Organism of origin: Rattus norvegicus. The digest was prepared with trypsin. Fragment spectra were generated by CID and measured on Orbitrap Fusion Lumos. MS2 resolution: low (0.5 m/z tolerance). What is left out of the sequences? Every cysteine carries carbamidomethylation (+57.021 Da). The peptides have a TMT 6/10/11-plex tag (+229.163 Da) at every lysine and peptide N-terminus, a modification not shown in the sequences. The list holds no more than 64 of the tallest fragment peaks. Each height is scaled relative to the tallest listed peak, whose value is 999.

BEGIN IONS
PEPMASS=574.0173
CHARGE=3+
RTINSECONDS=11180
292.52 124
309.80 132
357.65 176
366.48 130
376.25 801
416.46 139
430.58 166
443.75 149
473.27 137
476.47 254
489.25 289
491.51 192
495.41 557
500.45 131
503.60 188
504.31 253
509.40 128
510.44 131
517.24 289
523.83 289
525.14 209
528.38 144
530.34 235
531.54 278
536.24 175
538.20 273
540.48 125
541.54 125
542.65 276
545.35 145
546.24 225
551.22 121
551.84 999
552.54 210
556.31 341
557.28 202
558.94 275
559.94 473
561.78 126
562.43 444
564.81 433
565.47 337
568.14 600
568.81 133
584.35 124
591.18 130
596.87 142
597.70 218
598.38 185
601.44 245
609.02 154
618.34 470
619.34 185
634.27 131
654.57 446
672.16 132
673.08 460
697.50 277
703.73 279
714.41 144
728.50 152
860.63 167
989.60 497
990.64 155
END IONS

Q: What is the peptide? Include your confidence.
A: LQIIYEINQK
Reliability: confident

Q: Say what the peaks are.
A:
376.25 y1 +K
504.31 y2 +Q
618.34 y3 +N
309.80 y3++
568.81 y7++
584.35 b3 +LQI
697.50 b4 +I
989.60 b6 +YE
495.41 b6++
551.84 b7++ +I
609.02 b8++ +N
673.08 b9++ +Q
714.41 y4-NH3
556.31 a3
860.63 y5 or b5
568.14 precursor-H2O+++
619.34 y3 13C
990.64 b6 13C